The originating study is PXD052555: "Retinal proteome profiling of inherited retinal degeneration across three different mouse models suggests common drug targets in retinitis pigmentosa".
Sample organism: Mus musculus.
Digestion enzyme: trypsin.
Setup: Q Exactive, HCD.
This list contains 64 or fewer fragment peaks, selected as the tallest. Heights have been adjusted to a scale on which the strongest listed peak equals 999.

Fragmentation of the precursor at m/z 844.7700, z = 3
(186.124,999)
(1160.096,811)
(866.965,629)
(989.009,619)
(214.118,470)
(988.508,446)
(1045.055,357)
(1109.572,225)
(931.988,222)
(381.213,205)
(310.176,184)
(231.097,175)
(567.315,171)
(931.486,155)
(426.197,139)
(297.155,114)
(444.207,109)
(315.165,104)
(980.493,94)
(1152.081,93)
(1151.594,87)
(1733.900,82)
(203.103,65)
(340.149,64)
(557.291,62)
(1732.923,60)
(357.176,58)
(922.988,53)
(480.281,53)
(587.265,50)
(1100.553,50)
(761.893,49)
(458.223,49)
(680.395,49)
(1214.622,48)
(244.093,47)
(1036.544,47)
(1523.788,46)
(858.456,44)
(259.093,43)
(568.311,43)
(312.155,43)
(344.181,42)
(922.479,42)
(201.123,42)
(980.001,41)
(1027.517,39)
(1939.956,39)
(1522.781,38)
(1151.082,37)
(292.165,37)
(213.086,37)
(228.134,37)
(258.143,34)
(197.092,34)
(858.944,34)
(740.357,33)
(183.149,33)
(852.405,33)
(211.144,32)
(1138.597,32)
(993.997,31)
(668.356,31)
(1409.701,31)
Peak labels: 310.176 y2 +YK, 381.213 y3 +A, 480.281 y4 +V, 567.315 y5 +S, 680.395 y6 +L, 1522.781 y13, 761.893 y13++, 1732.923 y15 +PL, 866.965 y15++, 931.486 y16++ +E, 988.508 y17++ +N, 1045.055 y18++ +L, 1109.572 y19++ +E, 1160.096 y20++ +T, 214.118 b2 +NV, 315.165 b3 +T, 444.207 b4 +E, 557.291 b5 +L, 292.165 y2-H2O, 858.456 y15-NH3++, 922.479 y16-H2O++, 980.001 y17-NH3++, 1036.544 y18-NH3++, 1151.082 y20-H2O++, 197.092 b2-NH3, 297.155 b3-H2O, 426.197 b4-H2O, 186.124 a2, 183.149 internal-PL-CO, 201.123 internal-VT, 203.103 internal-TE-CO, 211.144 internal-PL, 213.086 internal-TE-H2O, 228.134 internal-LN, 231.097 internal-TE, 244.093 internal-NE, 258.143 internal-SVA, 259.093 internal-EE, 344.181 internal-TEL, 357.176 internal-ELN, 458.223 internal-TELN, 922.988 y16-H2O++ isotope, 931.988 y16++ isotope, 989.009 y17++ isotope, 1151.594 y20-H2O++ isotope, 1523.788 y13 isotope
Candidates:
- NVTELNEPLSNEERNLLSVAYK [almost certain, 99%]
Theoretical neutral mass: 2531.2867 Da
Intensity explained: 90%
Bonds covered: 12 of 21
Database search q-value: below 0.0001
Source protein: 14-3-3 protein gamma (Ywhag, P61982)
Protein's organism: Mus musculus
Precursor neutral mass: 2531.288 Da
Stretches of unproven order: N1-V2, P8-L9, S10-L16, Y21-K22